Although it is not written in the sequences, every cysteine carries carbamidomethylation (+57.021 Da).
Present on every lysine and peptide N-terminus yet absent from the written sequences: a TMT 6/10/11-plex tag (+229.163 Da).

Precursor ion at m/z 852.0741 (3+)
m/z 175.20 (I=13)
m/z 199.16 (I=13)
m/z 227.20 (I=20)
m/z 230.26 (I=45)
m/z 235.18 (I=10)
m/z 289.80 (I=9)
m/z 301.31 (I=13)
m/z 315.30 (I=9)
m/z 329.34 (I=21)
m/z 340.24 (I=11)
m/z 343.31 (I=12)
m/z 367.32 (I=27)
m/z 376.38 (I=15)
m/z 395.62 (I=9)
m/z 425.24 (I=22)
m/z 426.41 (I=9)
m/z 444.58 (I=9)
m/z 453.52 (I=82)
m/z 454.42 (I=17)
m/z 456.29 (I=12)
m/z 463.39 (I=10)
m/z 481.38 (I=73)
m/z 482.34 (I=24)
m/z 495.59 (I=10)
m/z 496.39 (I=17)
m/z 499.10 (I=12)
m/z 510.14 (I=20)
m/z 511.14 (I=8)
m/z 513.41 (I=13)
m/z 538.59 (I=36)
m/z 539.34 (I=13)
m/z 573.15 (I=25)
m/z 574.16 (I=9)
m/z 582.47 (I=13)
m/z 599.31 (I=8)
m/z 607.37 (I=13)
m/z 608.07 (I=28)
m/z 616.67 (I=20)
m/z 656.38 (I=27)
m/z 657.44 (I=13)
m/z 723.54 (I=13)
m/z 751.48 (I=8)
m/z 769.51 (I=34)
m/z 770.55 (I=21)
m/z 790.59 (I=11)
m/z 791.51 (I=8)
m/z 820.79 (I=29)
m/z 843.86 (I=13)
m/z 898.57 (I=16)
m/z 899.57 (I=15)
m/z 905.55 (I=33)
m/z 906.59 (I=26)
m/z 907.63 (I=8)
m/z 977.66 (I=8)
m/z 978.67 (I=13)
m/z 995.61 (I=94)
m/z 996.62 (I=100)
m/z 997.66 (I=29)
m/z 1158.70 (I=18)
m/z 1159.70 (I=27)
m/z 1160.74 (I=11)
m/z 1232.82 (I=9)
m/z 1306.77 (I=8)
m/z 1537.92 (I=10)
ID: HNPPDDIGSSFYPELGSYSSR, 0.99
Formula: C110[13C]4H165N28[15N]O38; Protein's organism: Homo sapiens; Observed mass: 2553.200 Da; Order taken from the database: P4-D5, S9-F11, S17-S20
Annotation:
995.61  y9
453.52  b6++ or a2
481.38  b2
538.59  b8++
769.51  y7
905.55  b6
656.38  y6
367.32  b1
482.34  b2 iso1
770.55  y7 iso1
510.14  b7++
1158.70  y10
898.57  y8
175.20  y1
978.67  b16++
790.59  b5
463.39  b2-H2O
289.80  b3++
599.31  y5
751.48  y7-H2O
977.66  y9-H2O

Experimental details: Sample organism: Homo sapiens. The protein sample was treated with trypsin for digestion. Measured on Orbitrap Fusion (HCD). Fragment tolerance: 0.5 m/z.